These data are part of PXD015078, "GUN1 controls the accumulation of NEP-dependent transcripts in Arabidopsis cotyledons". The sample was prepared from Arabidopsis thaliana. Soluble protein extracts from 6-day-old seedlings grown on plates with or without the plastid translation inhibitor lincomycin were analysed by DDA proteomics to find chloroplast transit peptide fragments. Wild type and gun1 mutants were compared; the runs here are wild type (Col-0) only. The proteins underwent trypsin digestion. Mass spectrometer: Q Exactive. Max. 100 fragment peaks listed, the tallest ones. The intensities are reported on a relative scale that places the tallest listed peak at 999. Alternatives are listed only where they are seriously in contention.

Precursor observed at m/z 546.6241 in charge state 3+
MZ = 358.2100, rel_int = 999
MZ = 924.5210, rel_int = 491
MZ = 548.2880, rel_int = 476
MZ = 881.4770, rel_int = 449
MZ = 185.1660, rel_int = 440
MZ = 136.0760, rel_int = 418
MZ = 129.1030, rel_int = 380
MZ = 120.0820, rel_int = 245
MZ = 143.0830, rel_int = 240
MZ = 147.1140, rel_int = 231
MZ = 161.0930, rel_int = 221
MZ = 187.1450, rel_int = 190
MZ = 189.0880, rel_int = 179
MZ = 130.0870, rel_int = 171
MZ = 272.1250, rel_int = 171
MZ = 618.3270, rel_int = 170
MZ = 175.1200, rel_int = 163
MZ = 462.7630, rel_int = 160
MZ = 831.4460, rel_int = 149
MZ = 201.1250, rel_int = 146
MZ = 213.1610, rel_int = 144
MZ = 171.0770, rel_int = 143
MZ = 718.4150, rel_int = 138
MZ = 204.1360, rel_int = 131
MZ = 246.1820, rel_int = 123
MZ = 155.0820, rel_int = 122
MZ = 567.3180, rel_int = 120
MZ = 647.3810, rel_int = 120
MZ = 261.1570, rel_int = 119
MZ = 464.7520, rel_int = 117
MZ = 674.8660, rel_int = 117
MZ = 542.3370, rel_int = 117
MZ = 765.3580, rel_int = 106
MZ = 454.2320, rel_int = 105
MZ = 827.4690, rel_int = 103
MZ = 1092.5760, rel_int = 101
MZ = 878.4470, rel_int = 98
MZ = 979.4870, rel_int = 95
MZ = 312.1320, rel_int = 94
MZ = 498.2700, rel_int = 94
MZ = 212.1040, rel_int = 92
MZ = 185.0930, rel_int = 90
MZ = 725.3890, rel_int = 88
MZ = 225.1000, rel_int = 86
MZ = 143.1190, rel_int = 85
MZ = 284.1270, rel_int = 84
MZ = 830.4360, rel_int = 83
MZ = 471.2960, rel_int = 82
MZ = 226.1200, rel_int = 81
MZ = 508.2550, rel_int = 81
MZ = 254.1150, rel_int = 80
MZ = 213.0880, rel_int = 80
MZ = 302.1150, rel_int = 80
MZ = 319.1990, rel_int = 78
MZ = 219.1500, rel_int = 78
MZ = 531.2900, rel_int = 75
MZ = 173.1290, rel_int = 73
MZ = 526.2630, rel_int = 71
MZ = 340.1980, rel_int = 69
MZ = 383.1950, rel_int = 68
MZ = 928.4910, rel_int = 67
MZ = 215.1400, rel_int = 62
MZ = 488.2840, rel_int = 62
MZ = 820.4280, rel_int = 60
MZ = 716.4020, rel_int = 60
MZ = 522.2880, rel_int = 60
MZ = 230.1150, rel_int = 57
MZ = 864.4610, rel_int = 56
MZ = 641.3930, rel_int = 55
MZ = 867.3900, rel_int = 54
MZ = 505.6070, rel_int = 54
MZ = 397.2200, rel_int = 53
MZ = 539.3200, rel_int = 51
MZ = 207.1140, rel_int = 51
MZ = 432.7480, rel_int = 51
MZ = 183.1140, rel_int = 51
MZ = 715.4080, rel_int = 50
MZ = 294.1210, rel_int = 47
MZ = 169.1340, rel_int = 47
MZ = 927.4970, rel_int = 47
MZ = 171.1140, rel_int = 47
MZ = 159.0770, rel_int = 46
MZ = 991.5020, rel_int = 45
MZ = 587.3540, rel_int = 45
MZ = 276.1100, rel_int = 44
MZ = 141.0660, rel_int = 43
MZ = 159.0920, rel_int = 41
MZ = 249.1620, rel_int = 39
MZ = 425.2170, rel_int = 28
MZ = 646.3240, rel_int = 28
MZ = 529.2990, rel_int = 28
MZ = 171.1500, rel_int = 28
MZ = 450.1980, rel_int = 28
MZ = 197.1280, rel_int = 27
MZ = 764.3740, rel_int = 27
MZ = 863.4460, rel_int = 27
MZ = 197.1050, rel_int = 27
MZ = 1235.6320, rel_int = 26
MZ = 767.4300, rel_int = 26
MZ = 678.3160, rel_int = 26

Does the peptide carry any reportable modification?
No modifications to list.

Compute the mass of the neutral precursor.
Result 1636.850 Da; calc: (m/z − 1.00728) × 3.

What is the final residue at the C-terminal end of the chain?
Lysine, i.e. K.

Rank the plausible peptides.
{"STTLSSHPGEVALPGGK": 0.99}

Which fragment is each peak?
129.10	y1-H2O
130.09	y1-NH3
147.11	y1
161.09	a2
171.08	b2-H2O
189.09	b2
204.14	y2
212.10	int. PGG
261.16	y3
272.13	b3-H2O
284.13	int. PGE
294.12	int. SSH-H2O
312.13	int. SSH
340.20	y4-H2O
358.21	y4
383.20	int. PGEV
425.22	int. LSSH
454.23	int. PGEVA
462.76	y10²⁺
471.30	y5
522.29	y11-H2O²⁺
531.29	y11²⁺
542.34	y6
567.32	int. PGEVAL
618.33	y13²⁺
641.39	y7
674.87	y14²⁺
725.39	y15²⁺
827.47	y9
924.52	y10
1235.63	y13

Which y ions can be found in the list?
y1, y2, y3, y4, y5, y6, y7, y9, y10, y11, y13, y14 and y15.